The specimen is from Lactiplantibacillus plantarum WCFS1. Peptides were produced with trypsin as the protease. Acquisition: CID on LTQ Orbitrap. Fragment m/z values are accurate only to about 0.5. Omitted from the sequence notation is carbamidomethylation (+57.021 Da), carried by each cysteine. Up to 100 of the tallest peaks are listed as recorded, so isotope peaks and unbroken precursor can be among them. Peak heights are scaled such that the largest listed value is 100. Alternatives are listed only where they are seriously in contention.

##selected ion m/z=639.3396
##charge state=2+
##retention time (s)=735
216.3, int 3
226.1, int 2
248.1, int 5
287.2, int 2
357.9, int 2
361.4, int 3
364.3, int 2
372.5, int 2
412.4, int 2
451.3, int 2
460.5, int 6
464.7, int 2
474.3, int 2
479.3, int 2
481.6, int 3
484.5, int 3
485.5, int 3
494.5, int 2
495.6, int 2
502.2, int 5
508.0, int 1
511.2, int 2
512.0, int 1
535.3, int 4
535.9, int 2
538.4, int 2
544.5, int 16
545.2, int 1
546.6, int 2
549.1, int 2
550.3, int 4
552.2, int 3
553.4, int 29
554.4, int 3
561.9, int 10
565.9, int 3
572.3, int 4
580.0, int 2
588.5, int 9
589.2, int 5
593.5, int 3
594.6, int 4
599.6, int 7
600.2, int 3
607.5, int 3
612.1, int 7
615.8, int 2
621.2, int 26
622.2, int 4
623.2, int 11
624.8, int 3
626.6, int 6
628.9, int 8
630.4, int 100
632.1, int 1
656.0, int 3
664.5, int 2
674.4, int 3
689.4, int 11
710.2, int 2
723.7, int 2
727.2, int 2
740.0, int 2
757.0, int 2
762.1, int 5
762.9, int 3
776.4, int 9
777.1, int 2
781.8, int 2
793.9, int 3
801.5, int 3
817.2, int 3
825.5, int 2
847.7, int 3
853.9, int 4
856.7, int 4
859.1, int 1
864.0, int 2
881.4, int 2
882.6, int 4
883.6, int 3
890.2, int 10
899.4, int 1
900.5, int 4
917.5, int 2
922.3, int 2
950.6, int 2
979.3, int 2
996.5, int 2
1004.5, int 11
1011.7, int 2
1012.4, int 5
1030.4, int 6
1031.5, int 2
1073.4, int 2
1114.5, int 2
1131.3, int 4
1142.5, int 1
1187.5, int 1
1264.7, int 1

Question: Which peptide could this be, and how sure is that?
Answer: TATNNSTQVLTK (very high, 99%)

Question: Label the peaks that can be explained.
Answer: 248.1 is y2, 361.4 is y3, 474.3 is a5, 502.2 is b5, 544.5 is y10-H2O 2+, 553.4 is y10 2+, 588.5 is y5, 630.4 is precursor-H2O 2+, 689.4 is y6, 776.4 is y7, 917.5 is b9, 1004.5 is y9, 1012.4 is b10-H2O, 1030.4 is b10, 1031.5 is b10 M+1, 1114.5 is b11-NH3

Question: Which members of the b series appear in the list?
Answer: b5, b9 and b10.

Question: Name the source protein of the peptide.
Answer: Prophage P1 protein 2, mitogenic factor, cell surface lipoprotein (lp_0625, F9UL89), residues 65 to 76.

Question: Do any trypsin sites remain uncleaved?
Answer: No site was missed.